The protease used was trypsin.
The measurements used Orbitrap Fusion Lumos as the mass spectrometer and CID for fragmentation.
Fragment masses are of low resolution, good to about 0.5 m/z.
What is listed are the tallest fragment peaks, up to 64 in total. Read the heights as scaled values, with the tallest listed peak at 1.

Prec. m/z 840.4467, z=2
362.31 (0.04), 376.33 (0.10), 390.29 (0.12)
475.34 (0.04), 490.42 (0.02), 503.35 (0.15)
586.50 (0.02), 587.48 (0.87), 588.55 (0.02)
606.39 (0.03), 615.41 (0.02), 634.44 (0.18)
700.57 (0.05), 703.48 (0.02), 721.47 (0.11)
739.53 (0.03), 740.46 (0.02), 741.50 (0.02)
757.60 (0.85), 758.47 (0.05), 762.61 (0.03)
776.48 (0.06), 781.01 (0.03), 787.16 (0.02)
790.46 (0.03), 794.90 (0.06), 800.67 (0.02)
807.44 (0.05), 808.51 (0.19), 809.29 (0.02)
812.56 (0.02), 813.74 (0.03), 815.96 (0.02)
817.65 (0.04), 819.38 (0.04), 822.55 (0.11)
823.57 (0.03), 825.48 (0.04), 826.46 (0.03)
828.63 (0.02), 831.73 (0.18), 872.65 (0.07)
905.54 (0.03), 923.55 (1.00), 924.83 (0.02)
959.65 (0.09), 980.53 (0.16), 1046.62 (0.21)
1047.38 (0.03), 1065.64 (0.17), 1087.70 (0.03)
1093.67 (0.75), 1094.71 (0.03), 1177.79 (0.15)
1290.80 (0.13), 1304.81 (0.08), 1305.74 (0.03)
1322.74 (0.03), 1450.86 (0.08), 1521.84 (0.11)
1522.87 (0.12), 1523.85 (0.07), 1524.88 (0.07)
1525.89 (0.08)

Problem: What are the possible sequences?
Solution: (+229.16)-C(+57.02)LMSSDGLPNK(+229.16) 0.99

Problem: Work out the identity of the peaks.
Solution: a1 = 362.31 | y1 = 376.33 | b1 = 390.29 | a2 = 475.34 | y2 = 490.42 | b2 = 503.35 | y3 = 587.48 | y3 13C = 588.55 | a3 = 606.39 | b3 = 634.44 | y4 = 700.57 | b4-H2O = 703.48 | b4 = 721.47 | y5-H2O = 739.53 | y5 = 757.60 | y5 13C = 758.47 | b5-H2O = 790.46 | b5 = 808.51 | precursor-H2O++ = 831.73 | y6 = 872.65 | b6-H2O = 905.54 | b6 = 923.55 | y7 = 959.65 | b7 = 980.53 | y8 = 1046.62 | a8 = 1065.64 | b8 = 1093.67 | b8 13C = 1094.71 | y9 = 1177.79 | y10 = 1290.80 | b10 = 1304.81 | b10 13C = 1305.74

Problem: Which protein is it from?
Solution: Transcription factor 20 (TCF20, Q9UGU0), residues 1163 to 1173.

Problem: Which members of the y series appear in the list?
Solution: y1, y2, y3, y4, y5, y6, y7, y8, y9 and y10.

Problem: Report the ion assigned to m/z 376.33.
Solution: Peak at m/z 376.33, assigned y1: the last residue (K), charge 1+.